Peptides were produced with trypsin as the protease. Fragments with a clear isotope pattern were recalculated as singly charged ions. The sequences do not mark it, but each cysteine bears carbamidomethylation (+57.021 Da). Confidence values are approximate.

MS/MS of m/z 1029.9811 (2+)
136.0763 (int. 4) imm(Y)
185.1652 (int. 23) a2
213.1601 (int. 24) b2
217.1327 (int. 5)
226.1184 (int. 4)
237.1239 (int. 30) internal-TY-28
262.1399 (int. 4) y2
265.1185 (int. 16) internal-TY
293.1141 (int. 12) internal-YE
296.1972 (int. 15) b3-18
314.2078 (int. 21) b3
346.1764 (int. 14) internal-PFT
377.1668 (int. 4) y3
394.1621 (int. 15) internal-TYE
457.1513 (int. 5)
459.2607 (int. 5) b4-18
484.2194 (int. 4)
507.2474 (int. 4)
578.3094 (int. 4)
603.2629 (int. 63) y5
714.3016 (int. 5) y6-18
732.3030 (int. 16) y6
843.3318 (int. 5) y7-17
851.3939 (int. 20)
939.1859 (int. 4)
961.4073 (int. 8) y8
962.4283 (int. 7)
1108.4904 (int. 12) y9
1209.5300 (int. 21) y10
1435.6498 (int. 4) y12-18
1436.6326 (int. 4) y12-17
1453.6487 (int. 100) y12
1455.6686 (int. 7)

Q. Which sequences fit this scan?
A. LVTYEPFTFTQEPEDDK (99%)

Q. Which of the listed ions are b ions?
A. b2 and b3.

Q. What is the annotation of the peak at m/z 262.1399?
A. That peak, m/z 262.1399, is y2: the last 2 residues (DK), charge 1+.